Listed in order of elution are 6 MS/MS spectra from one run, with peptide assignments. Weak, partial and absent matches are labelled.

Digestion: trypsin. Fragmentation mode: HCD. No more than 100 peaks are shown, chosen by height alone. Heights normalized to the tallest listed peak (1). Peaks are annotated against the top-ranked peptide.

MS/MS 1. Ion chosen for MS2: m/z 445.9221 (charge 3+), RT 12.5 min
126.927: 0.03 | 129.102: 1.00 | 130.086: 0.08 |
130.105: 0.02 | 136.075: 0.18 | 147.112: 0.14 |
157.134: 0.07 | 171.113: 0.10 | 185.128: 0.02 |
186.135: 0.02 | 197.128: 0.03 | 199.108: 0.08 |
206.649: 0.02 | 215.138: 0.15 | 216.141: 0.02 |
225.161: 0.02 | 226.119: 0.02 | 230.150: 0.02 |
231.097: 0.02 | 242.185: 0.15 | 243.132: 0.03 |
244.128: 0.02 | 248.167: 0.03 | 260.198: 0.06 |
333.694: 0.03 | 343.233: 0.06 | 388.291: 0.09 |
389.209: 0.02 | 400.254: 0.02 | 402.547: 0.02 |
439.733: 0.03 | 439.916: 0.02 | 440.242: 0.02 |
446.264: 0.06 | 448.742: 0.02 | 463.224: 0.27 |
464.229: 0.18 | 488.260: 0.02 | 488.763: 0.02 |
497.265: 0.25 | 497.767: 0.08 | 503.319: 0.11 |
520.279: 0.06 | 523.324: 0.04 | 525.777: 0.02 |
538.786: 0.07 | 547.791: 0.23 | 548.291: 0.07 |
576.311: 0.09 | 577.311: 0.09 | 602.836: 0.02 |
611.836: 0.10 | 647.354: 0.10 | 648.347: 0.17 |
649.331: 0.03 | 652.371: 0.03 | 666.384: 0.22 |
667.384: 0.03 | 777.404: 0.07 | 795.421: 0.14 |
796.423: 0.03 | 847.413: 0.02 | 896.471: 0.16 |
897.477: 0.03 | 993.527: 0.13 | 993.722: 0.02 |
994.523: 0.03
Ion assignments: no ion series assigned
Hits: no confident match
Neutral mass: 1334.744 Da

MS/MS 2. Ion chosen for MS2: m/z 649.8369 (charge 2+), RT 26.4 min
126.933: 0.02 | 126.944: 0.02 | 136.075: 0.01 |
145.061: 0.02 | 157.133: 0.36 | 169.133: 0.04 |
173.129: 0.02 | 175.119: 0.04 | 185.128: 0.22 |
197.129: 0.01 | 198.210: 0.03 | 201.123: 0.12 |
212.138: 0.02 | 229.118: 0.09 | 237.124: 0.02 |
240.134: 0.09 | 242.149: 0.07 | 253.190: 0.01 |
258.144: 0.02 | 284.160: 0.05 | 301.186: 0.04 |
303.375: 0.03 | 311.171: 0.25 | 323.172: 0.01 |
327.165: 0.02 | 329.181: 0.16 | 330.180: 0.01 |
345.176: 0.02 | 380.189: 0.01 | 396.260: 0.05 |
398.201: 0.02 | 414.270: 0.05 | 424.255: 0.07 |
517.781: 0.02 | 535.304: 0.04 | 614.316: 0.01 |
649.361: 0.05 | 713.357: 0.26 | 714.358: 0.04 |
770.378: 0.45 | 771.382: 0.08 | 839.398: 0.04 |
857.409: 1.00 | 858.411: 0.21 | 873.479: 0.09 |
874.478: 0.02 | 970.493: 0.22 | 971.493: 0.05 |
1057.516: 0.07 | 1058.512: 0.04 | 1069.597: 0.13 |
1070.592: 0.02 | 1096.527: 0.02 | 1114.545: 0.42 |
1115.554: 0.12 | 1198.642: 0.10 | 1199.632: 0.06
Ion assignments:
m/z 175.12: y1 +R
m/z 713.36: y7
m/z 770.38: y8 +G
m/z 857.41: y9 +S
m/z 970.49: y10 +I
m/z 1057.52: y11 +S
m/z 1114.55: y12 +G
m/z 614.32: y13^2 +I
m/z 185.13: b2 +AI
m/z 242.15: b3 +G
m/z 329.18: b4 +S
m/z 839.40: y9-H2O
m/z 1096.53: y12-H2O
m/z 311.17: b4-H2O
m/z 424.26: b5-H2O
m/z 157.13: a2
m/z 301.19: a4
m/z 145.06: int(GS)
m/z 173.13: int(SI-CO)
m/z 201.12: int(SI)
m/z 240.13: int(IGS-H2O)
m/z 258.14: int(IGS)
m/z 345.18: int(GSIS)
m/z 714.36: y7 13C
m/z 771.38: y8 13C
m/z 858.41: y9 13C
m/z 971.49: y10 13C
m/z 1058.51: y11 13C
m/z 1115.55: y12 13C
Hits:
1. AIGSISGPN[-17.0265]GVTSR (moderate)
Neutral mass: 1297.659 Da

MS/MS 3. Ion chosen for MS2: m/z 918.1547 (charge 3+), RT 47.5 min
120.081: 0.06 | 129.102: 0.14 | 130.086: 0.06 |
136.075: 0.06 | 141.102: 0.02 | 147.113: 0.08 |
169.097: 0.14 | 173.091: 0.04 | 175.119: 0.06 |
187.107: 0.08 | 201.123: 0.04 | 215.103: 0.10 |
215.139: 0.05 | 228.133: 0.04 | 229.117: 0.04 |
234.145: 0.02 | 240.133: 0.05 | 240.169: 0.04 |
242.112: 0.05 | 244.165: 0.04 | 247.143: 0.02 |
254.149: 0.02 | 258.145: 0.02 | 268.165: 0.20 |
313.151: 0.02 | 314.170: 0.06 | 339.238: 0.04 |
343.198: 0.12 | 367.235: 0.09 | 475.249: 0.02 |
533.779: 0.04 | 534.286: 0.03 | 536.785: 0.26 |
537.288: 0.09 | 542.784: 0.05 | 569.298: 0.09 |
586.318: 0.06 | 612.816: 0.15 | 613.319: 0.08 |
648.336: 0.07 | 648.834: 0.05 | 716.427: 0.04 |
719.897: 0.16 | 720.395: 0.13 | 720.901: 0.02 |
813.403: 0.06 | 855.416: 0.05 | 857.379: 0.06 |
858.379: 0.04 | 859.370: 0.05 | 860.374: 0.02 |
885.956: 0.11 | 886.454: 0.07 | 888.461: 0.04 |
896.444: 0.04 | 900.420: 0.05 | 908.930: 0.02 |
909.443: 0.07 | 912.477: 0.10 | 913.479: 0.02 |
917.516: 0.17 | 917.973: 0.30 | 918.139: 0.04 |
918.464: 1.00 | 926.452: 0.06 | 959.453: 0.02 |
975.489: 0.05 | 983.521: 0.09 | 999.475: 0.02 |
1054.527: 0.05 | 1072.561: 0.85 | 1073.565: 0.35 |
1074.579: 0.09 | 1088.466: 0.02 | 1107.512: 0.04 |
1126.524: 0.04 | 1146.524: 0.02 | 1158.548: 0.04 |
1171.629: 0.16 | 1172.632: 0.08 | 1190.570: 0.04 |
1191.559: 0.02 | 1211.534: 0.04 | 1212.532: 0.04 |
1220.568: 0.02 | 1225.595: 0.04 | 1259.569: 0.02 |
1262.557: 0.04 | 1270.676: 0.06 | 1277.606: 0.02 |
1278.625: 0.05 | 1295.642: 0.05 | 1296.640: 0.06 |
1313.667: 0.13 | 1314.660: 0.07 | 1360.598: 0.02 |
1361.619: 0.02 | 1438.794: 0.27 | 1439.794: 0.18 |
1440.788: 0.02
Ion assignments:
m/z 147.11: y1 +K
m/z 475.25: y5
m/z 716.43: y7 +KI
m/z 1072.56: y11
m/z 536.79: y11^2
m/z 1171.63: y12 +V
m/z 586.32: y12^2
m/z 1438.79: y15 +PAV
m/z 719.90: y15^2
m/z 215.10: b2 +DV
m/z 314.17: b3 +V
m/z 813.40: b7
m/z 912.48: b8 +V
m/z 983.52: b9 +A
m/z 542.78: b10^2 +T
m/z 1313.67: b13 +ASA
m/z 129.10: y1-H2O
m/z 130.09: y1-NH3
m/z 201.12: y2-NH3
m/z 533.78: b10-H2O^2
m/z 569.30: b11-H2O^2
m/z 1225.60: b12-NH3
m/z 612.82: b12-H2O^2
m/z 1295.64: b13-H2O
m/z 1296.64: b13-NH3
m/z 648.34: b13-H2O^2
m/z 187.11: a2
m/z 141.10: int(AP-CO)
m/z 169.10: int(AP)
m/z 173.09: int(AT)
m/z 228.13: int(QV)
m/z 229.12: int(VE)
m/z 240.13: int(APA)
m/z 242.11: int(PSG)
m/z 258.15: int(EK)
m/z 268.17: int(PAV)
m/z 343.20: int(VATA)
m/z 367.24: int(PAVV)
m/z 534.29: b10-H2O^2 13C
m/z 537.29: y11^2 13C
m/z 613.32: b12-H2O^2 13C
m/z 648.83: b13-H2O^2 13C
m/z 720.40: y15^2 13C
m/z 720.90: y15^2 13C2
m/z 913.48: b8 13C
m/z 1073.57: y11 13C
m/z 1172.63: y12 13C
m/z 1314.66: b13 13C
m/z 1439.79: y15 13C
m/z 1440.79: y15 13C2
Hits:
1. DVVEKNQVATASAPAVVPSGDKIGEAAK at M+1 (very strong)
Mods: none; Explained intensity: 60%; Neutral mass: 2751.442 Da (M+1 peak)

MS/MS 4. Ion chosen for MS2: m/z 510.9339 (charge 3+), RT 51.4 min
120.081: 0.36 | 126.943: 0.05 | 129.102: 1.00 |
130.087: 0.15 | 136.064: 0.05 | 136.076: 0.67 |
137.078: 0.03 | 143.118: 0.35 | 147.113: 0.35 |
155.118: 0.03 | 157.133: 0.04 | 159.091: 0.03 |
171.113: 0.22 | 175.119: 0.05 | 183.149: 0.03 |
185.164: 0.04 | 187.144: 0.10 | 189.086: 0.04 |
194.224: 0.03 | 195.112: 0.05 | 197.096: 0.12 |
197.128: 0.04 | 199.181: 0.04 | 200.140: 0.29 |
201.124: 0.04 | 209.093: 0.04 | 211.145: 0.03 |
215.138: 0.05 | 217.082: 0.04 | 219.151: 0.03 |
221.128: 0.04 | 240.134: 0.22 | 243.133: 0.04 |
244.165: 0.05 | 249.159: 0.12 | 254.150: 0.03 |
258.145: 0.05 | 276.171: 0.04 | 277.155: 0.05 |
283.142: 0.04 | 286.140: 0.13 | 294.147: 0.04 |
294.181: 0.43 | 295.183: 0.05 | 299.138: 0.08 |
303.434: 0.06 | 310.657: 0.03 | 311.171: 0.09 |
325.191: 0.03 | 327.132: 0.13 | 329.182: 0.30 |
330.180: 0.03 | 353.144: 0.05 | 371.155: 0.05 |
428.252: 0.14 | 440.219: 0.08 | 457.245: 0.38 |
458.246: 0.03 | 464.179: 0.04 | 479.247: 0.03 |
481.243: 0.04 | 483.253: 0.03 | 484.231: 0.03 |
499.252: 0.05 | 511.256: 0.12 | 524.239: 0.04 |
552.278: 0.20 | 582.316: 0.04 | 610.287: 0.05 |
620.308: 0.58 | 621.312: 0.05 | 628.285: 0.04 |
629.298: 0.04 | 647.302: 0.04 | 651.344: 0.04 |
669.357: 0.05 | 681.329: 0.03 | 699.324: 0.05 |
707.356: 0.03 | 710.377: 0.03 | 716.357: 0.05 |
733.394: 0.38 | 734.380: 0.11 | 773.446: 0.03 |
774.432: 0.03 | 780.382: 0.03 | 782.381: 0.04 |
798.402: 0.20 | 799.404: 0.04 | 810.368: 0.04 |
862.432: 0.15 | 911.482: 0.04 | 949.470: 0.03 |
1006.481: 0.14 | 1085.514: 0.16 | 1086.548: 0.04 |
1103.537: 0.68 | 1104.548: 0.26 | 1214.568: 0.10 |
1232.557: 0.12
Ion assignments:
m/z 147.11: y1 +K
m/z 294.18: y2 +F
m/z 457.25: y3 +Y
m/z 620.31: y4 +Y
m/z 310.66: y4^2
m/z 733.39: y5 +L
m/z 862.43: y6 +E
m/z 949.47: y7 +S
m/z 1006.48: y8 +G
m/z 1103.54: y9 +P
m/z 552.28: y9^2
m/z 716.36: y12^2 +AKD[+14.0157]
m/z 171.11: b2 +VA
m/z 428.25: b4 +KD[+14.0157]
m/z 582.32: b6 +PG
m/z 669.36: b7 +S
m/z 798.40: b8 +E
m/z 911.48: b9 +L
m/z 129.10: y1-H2O
m/z 130.09: y1-NH3
m/z 276.17: y2-H2O
m/z 277.16: y2-NH3
m/z 440.22: y3-NH3
m/z 1085.51: y9-H2O
m/z 1214.57: y10-H2O
m/z 707.36: y12-H2O^2
m/z 254.15: b5-H2O^2
m/z 651.34: b7-H2O
m/z 780.38: b8-H2O
m/z 143.12: a2
m/z 189.09: int(SE-CO)
m/z 200.14: int(AK)
m/z 215.14: int(EL-CO)
m/z 217.08: int(SE)
m/z 243.13: int(EL)
m/z 258.15: int(KD[+14.0157])
m/z 299.14: int(YY-CO)
m/z 327.13: int(YY)
m/z 329.18: int(AKD[+14.0157])
m/z 371.16: int(D[+14.0157]PGS)
m/z 647.30: int(PGSELY)
m/z 120.08: immonium F
m/z 136.08: immonium Y
m/z 137.08: immonium Y 13C
m/z 295.18: y2 13C
m/z 458.25: y3 13C
m/z 621.31: y4 13C
m/z 799.40: b8 13C
m/z 1104.55: y9 13C
Hits:
1. VAKD[+14.0157]PGSELYYFK (moderate)
2. VAK[+14.0157]DPGSELYYFK (very weak)
Neutral mass: 1529.780 Da

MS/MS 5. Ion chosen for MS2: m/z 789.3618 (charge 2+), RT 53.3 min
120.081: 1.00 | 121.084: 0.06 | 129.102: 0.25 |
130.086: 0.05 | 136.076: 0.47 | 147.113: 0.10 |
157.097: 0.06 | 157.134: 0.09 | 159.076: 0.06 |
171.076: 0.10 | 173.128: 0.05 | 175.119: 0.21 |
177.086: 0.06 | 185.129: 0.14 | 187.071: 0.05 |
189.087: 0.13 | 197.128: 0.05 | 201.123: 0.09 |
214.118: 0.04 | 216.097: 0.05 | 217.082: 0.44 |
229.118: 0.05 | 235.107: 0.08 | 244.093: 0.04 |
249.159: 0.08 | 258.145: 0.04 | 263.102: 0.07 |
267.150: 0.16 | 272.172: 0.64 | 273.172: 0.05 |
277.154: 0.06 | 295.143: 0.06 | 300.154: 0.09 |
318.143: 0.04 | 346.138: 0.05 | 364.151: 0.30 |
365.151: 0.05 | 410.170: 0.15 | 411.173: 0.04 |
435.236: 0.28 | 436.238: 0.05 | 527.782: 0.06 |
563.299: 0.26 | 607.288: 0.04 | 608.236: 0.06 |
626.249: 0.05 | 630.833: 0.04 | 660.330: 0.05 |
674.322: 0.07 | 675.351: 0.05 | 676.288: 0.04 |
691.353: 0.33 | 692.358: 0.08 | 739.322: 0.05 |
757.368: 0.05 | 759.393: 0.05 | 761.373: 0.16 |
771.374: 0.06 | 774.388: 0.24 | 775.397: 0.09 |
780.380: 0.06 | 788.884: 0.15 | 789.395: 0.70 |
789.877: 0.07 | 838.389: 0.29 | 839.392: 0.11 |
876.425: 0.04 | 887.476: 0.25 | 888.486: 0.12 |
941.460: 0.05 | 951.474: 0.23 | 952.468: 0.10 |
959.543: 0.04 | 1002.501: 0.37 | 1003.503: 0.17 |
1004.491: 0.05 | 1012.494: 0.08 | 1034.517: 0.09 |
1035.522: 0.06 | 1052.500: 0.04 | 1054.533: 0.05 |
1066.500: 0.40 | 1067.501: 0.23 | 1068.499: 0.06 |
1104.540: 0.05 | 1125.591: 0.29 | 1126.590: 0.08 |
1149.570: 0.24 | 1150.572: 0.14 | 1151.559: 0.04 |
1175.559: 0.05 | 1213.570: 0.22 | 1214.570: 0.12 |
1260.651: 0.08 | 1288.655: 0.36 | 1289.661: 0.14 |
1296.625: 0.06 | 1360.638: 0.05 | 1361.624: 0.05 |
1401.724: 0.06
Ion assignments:
m/z 175.12: y1 +R
m/z 272.17: y2 +P
m/z 435.24: y3 +Y
m/z 563.30: y4 +Q
m/z 691.35: y5 +Q
m/z 838.39: y6 +M[+15.9949]
m/z 951.47: y7 +L
m/z 1066.50: y8 +D
m/z 1213.57: y9 +F
m/z 607.29: y9^2
m/z 1360.64: y10 +F
m/z 217.08: b2 +TD
m/z 364.15: b3 +F
m/z 626.25: b5 +FD
m/z 674.32: y5-NH3
m/z 774.39: y6-CH4SO
m/z 887.48: y7-CH4SO
m/z 1002.50: y8-CH4SO
m/z 1149.57: y9-CH4SO
m/z 346.14: b3-H2O
m/z 608.24: b5-H2O
m/z 189.09: a2
m/z 201.12: int(DL-CO)
m/z 229.12: int(DL)
m/z 235.11: int(DF-CO)
m/z 263.10: int(DF)
m/z 267.15: int(FF-CO)
m/z 295.14: int(FF)
m/z 410.17: int(DFF)
m/z 120.08: immonium F
m/z 136.08: immonium Y
m/z 121.08: immonium F 13C
m/z 365.15: b3 13C
m/z 411.17: int(DFF) 13C
m/z 436.24: y3 13C
m/z 692.36: y5 13C
m/z 775.40: y6-CH4SO 13C
m/z 839.39: y6 13C
m/z 888.49: y7-CH4SO 13C
m/z 1003.50: y8-CH4SO 13C
m/z 1067.50: y8 13C
m/z 1068.50: y8 13C2
m/z 1150.57: y9-CH4SO 13C
m/z 1214.57: y9 13C
Hits:
1. TDFFDLM[+15.9949]QQYPR at M+1 (very strong)
Mods: oxidation on M7; Explained intensity: 64%; Neutral mass: 1576.709 Da (M+1 peak)

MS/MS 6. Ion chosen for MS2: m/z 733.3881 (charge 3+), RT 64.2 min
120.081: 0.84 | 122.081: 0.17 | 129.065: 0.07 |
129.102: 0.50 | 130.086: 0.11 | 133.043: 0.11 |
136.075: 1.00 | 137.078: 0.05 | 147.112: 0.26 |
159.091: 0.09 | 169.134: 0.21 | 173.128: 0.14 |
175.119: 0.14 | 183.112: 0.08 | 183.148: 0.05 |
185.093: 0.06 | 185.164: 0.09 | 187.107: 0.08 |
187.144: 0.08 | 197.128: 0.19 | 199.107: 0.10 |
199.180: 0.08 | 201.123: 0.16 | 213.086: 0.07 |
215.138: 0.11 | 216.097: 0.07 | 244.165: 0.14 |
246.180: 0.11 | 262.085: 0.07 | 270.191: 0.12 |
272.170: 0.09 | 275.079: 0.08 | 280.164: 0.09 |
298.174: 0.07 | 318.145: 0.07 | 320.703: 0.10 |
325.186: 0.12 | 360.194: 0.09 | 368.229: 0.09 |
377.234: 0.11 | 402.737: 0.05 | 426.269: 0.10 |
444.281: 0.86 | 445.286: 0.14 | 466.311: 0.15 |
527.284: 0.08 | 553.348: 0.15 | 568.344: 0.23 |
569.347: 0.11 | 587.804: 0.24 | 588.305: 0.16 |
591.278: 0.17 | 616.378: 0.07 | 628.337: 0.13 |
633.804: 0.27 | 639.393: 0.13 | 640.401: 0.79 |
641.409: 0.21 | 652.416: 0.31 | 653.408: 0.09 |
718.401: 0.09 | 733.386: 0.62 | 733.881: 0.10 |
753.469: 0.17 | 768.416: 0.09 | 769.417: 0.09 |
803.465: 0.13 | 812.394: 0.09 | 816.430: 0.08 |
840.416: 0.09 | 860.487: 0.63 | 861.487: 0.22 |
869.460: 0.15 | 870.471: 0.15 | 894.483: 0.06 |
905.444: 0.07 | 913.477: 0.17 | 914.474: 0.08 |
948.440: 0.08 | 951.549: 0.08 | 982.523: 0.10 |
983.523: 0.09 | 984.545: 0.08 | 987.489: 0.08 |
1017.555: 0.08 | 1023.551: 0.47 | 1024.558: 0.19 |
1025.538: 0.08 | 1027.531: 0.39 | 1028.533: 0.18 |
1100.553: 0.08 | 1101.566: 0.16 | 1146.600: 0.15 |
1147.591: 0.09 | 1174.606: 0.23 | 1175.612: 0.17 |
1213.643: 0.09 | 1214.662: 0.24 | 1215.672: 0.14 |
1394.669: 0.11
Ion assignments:
m/z 147.11: y1 +K
m/z 246.18: y2 +V
m/z 444.28: y4 +PT
m/z 640.40: y6 +PV
m/z 320.70: y6^2
m/z 803.47: y7 +Y
m/z 860.49: y8 +G
m/z 1023.55: y9 +Y
m/z 270.19: b2 +RI
m/z 466.31: b4 +PV
m/z 553.35: b5 +S
m/z 652.42: b6 +V
m/z 753.47: b7 +T
m/z 377.23: b7^2
m/z 1027.53: b9 +C[+57.0215]N
m/z 1174.61: b10 +F
m/z 587.80: b10^2
m/z 1394.67: b12 +YG
m/z 129.10: y1-H2O
m/z 130.09: y1-NH3
m/z 426.27: y4-H2O
m/z 175.12: b3-H2O^2
m/z 368.23: b7-H2O^2
m/z 1146.60: a10
m/z 169.13: int(PV-CO)
m/z 173.13: int(VT-CO)
m/z 183.11: int(VT-H2O)
m/z 187.11: int(VS)
m/z 197.13: int(PV)
m/z 199.11: int(PT)
m/z 201.12: int(VT)
m/z 262.09: int(TC[+57.0215])
m/z 275.08: int(C[+57.0215]N)
m/z 280.16: int(VPT-H2O)
m/z 298.17: int(VPT)
m/z 318.15: int(GYP)
m/z 360.19: int(YPV)
m/z 120.08: immonium F
m/z 133.04: immonium C(cam)
m/z 136.08: immonium Y
m/z 137.08: immonium Y 13C
m/z 445.29: y4 13C
m/z 588.31: b10^2 13C
m/z 641.41: y6 13C
m/z 861.49: y8 13C
m/z 1024.56: y9 13C
m/z 1028.53: b9 13C
m/z 1175.61: b10 13C
Hits:
1. RIPVSVTC[+57.0215]NFYGYPVPTVK at M+1 (very strong)
Mods: carbamidomethylation on C8; Explained intensity: 65%; Neutral mass: 2197.142 Da (M+1 peak)